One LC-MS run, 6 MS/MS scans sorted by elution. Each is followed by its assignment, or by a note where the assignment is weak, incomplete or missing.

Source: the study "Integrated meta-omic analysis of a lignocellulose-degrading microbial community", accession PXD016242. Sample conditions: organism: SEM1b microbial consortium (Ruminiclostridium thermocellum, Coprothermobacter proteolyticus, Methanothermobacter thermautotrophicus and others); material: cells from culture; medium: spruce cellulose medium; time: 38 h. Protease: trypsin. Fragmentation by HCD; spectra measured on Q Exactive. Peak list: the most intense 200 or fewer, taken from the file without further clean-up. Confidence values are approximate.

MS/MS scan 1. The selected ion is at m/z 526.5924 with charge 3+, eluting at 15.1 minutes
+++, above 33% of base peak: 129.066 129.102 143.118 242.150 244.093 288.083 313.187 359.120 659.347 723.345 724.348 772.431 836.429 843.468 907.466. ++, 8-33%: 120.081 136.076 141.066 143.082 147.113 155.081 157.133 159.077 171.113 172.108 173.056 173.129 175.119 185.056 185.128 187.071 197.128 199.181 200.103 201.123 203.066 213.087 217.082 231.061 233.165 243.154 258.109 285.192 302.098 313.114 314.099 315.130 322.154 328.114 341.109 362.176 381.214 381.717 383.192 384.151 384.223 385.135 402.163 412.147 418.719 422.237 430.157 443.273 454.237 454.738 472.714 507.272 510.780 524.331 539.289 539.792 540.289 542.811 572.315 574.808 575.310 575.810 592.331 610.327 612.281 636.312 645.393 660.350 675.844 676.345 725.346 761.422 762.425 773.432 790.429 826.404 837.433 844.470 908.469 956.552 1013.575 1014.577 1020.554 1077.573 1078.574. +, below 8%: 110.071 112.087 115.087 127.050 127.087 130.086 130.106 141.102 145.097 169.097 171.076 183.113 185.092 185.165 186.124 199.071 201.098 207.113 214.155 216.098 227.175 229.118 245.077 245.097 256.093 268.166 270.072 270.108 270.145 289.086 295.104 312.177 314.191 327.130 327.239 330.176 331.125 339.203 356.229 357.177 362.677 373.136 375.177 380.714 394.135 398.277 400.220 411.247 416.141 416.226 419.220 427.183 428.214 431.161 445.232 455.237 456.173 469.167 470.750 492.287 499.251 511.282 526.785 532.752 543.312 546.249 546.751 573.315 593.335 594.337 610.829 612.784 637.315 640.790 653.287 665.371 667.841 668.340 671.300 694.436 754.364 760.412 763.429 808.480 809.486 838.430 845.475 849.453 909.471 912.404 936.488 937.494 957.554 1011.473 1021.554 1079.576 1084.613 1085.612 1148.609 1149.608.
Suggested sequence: no peptide assigned

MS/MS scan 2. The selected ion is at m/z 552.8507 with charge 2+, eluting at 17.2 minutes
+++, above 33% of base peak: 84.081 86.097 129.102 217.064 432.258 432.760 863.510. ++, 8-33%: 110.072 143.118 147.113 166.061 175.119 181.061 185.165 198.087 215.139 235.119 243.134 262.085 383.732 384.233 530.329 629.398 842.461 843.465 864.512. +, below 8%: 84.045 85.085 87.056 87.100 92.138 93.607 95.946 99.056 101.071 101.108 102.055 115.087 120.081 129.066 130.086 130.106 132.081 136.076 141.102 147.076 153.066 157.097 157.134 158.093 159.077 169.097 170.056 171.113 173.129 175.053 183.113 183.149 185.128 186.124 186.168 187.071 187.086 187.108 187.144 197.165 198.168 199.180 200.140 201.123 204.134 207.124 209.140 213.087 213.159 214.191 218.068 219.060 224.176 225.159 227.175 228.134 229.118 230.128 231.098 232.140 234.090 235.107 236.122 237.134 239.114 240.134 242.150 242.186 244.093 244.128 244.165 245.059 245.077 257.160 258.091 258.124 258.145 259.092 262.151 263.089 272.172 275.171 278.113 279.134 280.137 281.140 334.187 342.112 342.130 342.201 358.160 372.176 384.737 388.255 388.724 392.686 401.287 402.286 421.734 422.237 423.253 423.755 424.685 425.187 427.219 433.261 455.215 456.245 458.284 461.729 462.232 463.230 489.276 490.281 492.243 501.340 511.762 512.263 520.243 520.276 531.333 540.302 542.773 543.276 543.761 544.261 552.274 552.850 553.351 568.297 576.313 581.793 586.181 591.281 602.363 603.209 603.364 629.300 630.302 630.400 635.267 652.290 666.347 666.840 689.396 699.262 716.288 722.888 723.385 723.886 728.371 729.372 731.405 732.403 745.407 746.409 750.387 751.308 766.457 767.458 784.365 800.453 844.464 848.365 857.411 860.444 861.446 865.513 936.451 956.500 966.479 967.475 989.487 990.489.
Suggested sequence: KIPHVEIIR
P(correct): 90%
Competing matches: nothing close
Elemental formula: C51H89N15O12
Monoisotopic mass: 1103.6815 Da
Organism: Tepidimicrobium xylanilyticum
Matched peaks: 84.045 (immonium E-H2O); 84.081 (immonium K-NH3); 85.085 (immonium K-NH3+i); 86.097 (immonium L/I); 87.100 (immonium L/I+i); 101.108 (a1); 102.055 (immonium E); 110.072 (immonium H); 158.093 (y1-NH3); 175.119 (y1); 214.191 (a2); 224.176 (b2-H2O); 225.159 (b2-NH3); 242.186 (b2); 334.187 (int PHV); 342.201 (int VEI); 383.732 (y6(2+)); 384.233 (y6(2+)+i); 384.737 (y6(2+)+2i); 401.287 (y3); 423.253 (y7-H2O(2+)); 423.755 (y7-H2O(2+)+i); 432.258 (y7(2+)); 432.760 (y7(2+)+i); 433.261 (y7(2+)+2i); 458.284 (b4-H2O); 463.230 (int PHVE); 530.329 (y4); 531.333 (y4+i); 552.850 (precursor(2+)); 553.351 (precursor(2+)+i); 576.313 (int PHVEI); 629.398 (y5); 630.400 (y5+i); 689.396 (int PHVEII); 766.457 (y6); 767.458 (y6+i); 863.510 (y7); 864.512 (y7+i); 865.513 (y7+2i)
Looks chimeric with: IEEEIGAVSR, 2+, precursor 551.79. Ions: 243.134 (b2); 262.151 (y2); 372.176 (b3); 489.276 (y5); 602.363 (y6); 731.405 (y7); 860.444 (y8); 989.487 (y9)

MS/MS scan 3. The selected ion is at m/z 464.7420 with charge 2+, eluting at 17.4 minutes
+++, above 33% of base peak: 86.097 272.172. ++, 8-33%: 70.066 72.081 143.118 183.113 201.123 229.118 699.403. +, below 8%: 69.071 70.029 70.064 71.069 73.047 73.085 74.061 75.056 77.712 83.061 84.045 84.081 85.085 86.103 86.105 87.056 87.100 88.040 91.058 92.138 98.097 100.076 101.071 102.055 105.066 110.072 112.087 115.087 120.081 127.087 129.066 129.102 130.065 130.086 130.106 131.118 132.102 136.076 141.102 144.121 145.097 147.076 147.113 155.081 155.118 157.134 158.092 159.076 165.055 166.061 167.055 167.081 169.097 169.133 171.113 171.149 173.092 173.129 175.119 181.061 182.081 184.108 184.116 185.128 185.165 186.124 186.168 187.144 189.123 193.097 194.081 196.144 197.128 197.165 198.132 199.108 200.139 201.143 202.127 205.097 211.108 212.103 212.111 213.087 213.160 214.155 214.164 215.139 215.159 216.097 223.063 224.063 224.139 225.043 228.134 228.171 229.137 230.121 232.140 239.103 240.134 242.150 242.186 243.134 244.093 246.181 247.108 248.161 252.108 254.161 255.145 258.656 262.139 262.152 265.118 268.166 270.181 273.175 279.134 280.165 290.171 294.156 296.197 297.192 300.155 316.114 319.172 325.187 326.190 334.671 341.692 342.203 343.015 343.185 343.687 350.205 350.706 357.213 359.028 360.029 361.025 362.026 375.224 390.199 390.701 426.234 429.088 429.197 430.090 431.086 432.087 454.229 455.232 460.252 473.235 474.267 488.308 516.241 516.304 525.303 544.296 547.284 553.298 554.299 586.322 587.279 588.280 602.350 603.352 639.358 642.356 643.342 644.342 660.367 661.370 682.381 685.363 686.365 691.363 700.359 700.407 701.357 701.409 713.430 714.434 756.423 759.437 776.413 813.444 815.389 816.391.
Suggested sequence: IDLAEDPR
P(correct): 75%
Competing matches: nothing close
Matched peaks: 70.066 (immonium P); 71.069 (immonium P+i); 84.045 (immonium E-H2O); 86.097 (immonium L/I); 88.040 (immonium D); 102.055 (immonium E); 112.087 (immonium R-NH3); 157.134 (int LA-CO); 158.092 (y1-NH3); 175.119 (y1); 185.128 (int LA); 201.123 (a2); 202.127 (a2+i); 211.108 (b2-H2O); 212.111 (b2-H2O+i); 213.087 (int DP); 229.118 (b2); 230.121 (b2+i); 254.161 (y2-H2O); 255.145 (y2-NH3); 272.172 (y2); 273.175 (y2+i); 300.155 (int DLA); 316.114 (int AED); 342.203 (b3); 429.197 (int DLAE); 516.241 (y4); 587.279 (y5); 588.280 (y5+i); 700.359 (y6); 701.357 (y6+i); 815.389 (y7); 816.391 (y7+i)

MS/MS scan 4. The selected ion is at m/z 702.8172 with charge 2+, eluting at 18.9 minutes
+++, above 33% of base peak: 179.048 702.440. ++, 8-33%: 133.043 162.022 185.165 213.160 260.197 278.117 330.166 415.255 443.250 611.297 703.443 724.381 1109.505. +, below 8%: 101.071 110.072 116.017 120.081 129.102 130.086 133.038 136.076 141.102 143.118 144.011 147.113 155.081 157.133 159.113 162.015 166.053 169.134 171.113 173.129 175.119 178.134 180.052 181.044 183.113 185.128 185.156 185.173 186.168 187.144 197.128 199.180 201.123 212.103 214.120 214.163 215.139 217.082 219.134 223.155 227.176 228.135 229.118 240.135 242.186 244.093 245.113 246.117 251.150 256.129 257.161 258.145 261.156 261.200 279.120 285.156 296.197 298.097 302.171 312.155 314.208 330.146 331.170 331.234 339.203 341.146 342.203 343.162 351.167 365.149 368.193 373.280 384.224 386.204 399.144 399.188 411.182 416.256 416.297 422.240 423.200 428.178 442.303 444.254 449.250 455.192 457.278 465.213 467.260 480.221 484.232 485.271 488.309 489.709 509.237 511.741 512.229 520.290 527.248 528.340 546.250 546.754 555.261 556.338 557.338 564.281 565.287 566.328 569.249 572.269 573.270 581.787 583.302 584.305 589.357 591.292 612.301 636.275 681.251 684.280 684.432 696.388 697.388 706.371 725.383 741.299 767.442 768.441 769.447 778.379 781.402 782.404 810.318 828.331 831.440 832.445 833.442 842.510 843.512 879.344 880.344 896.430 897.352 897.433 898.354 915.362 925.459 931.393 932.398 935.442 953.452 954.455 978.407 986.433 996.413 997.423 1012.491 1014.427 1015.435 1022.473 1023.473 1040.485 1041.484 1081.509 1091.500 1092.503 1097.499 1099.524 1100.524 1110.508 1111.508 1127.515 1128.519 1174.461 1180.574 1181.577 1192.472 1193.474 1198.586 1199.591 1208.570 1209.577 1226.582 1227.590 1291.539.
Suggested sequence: not identified

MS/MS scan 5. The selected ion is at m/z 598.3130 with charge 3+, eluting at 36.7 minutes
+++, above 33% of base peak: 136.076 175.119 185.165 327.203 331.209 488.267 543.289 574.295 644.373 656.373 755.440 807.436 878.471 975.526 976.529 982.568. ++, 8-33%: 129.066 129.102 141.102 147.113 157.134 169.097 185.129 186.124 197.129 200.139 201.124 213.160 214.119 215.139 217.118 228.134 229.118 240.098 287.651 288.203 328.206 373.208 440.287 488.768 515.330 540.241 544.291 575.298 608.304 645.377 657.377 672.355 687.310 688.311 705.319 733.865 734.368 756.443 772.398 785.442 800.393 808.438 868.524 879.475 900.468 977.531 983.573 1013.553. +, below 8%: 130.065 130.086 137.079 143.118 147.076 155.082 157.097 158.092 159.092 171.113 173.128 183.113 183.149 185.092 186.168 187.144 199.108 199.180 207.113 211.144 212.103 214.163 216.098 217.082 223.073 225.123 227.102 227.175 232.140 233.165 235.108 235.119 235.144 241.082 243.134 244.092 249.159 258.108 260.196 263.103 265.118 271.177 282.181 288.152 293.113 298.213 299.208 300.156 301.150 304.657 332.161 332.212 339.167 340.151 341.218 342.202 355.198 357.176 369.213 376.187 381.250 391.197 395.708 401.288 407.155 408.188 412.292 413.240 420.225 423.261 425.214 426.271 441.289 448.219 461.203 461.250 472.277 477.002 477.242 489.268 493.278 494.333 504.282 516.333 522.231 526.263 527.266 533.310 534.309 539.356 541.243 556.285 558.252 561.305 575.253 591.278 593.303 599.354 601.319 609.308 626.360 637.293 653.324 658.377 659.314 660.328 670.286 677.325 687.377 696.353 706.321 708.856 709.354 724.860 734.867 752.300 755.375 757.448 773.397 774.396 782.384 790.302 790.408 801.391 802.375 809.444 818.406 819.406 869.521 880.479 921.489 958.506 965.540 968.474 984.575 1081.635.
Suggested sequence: EQGKDFIPAYENLLR
P(correct): 99%
Competing matches: nothing close
Elemental formula: C81H125N21O25
Monoisotopic mass: 1791.9155 Da
Organism: Coprothermobacter proteolyticus
Matched peaks: 136.076 (immonium Y); 137.079 (immonium Y+i); 158.092 (y1-NH3); 175.119 (y1); 240.098 (b2-H2O); 241.082 (b2-NH3); 258.108 (b2); 271.177 (y2-NH3); 282.181 (int IPA); 288.203 (y2); 301.150 (int GKD); 332.161 (int PAY); 339.167 (int ENL-H2O); 341.218 (int NLL); 357.176 (int ENL); 376.187 (int DFI); 391.197 (int KDF); 395.708 (y6-NH3(2+)); 401.288 (y3); 407.155 (int YEN); 425.214 (b4-H2O); 448.219 (int GKDF); 461.203 (int PAYE); 488.267 (y8(2+)); 488.768 (y8(2+)+i); 489.268 (y8(2+)+2i); 504.282 (int KDFI); 515.330 (y4); 516.333 (y4+i); 540.241 (b5-H2O); 541.243 (b5-H2O+i); 558.252 (b5); 626.360 (y5-H2O); 644.373 (y5); 645.377 (y5+i); 677.325 (a6); 687.310 (b6-H2O); 688.311 (b6-H2O+i); 705.319 (b6); 706.321 (b6+i); 790.408 (y6-NH3); 800.393 (b7-H2O); 801.391 (b7-H2O+i); 807.436 (y6); 808.438 (y6+i); 809.444 (y6+2i); 818.406 (b7); 819.406 (b7+i); 878.471 (y7); 879.475 (y7+i); 880.479 (y7+2i); 958.506 (y8-NH3); 975.526 (y8); 976.529 (y8+i); 977.531 (y8+2i)

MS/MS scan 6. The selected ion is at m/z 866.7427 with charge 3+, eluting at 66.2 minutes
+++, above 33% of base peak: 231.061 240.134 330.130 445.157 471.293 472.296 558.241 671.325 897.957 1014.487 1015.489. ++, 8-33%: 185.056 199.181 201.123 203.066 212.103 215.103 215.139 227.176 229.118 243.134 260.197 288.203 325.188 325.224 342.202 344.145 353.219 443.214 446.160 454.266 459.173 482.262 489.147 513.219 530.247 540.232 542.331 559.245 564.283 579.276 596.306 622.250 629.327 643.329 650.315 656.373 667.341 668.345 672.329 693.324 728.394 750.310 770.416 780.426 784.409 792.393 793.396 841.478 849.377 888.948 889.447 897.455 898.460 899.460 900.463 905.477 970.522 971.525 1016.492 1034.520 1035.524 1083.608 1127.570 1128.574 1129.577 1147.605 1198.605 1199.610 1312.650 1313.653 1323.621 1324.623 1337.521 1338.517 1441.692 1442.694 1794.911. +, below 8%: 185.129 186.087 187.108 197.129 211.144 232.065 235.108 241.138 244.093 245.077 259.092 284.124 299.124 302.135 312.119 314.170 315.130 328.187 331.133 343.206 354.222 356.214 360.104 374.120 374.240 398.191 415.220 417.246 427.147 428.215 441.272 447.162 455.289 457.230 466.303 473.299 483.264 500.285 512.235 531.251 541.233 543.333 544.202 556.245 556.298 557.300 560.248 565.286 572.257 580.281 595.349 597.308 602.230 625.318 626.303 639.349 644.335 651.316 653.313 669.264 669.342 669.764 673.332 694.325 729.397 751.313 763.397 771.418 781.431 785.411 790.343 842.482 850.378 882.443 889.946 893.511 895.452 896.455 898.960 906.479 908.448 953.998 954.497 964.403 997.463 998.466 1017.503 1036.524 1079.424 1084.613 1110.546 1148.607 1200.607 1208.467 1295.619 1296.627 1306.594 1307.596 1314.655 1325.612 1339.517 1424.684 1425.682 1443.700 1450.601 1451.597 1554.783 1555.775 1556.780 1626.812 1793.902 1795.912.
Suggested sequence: unknown